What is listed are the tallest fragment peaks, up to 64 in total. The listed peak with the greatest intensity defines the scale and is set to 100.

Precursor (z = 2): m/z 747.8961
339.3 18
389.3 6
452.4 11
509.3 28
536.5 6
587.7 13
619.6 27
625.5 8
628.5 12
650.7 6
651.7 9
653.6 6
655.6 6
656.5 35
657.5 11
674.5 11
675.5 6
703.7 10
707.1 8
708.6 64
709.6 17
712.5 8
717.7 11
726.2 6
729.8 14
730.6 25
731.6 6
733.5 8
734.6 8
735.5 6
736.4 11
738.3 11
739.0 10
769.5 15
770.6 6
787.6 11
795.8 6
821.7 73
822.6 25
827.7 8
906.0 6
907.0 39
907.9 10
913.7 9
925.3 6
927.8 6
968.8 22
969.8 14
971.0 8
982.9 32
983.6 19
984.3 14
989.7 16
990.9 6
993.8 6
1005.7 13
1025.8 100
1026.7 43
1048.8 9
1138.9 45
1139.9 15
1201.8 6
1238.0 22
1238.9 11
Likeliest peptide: EQVLGFLGDFIEK
P(correct): 0.99
Monoisotopic mass: 1493.7766 Da | Intensity explained: 56% | Bonds covered: 8 of 12 | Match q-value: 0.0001 | Observed mass: 1493.778 Da | Residues the ladder does not order: E1-Q2, F10-K13
Interpreted peaks:
536.5 → y4
651.7 → y5
708.6 → y6
821.7 → y7
968.8 → y8
1025.8 → y9
1138.9 → y10
1238.0 → y11
619.6 → y11²⁺
674.5 → b6
787.6 → b7
339.3 → b3-H2O
452.4 → b4-H2O
656.5 → b6-H2O
827.7 → b8-NH3
1201.8 → b11-H2O
675.5 → b6 iso1
709.6 → y6 iso1
822.6 → y7 iso1
969.8 → y8 iso1
1026.7 → y9 iso1
1139.9 → y10 iso1
1238.9 → y11 iso1

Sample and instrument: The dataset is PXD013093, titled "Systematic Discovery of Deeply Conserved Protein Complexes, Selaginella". Sample source (organism): Selaginella moellendorffii. Experimental condition: run type: fraction series; material: green tissue; extract: native protein extract, size exclusion chromatography; fraction: SEC fraction 20. Protease for the digest: trypsin. Instrument | Orbitrap Fusion Lumos. MS2 resolution: low (0.5 m/z tolerance).